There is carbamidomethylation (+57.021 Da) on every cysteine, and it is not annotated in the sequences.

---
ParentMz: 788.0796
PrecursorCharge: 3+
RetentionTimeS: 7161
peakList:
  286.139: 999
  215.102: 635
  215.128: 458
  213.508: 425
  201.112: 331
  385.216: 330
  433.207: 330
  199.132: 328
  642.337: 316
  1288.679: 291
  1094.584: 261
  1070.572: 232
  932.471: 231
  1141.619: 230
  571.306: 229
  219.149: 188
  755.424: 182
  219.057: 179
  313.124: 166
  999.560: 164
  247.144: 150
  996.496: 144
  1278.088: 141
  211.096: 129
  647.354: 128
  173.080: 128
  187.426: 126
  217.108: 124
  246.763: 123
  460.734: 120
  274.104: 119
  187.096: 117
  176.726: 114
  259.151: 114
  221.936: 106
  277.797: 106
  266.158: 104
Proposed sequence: VDAVFVGTGDLFAAMLLAWTHK - 0.90
Precursor error: -0.9 ppm
Organism: Homo sapiens
Observed mass: 2361.217 Da
Peak identities: [(286.14, "b3"), (215.10, "b2"), (385.22, "y3"), (433.21, "DAVF internal"), (642.34, "y5"), (1288.68, "y11"), (1070.57, "y9"), (1141.62, "y10"), (571.31, "y4"), (219.15, "VF-CO internal"), (755.42, "y6"), (999.56, "y8"), (247.14, "VF internal"), (274.10, "TGD internal")]

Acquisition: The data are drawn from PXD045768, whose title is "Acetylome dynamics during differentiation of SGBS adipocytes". Sample origin: Homo sapiens. Recorded for this sample: strain: SGBS; material: differentiating adipocytes (cells); treatment: adipogenic differentiation; extract: acetyl-lysine immunoaffinity enriched peptides. Proteins were cut into peptides with trypsin. The data come from Q Exactive HF.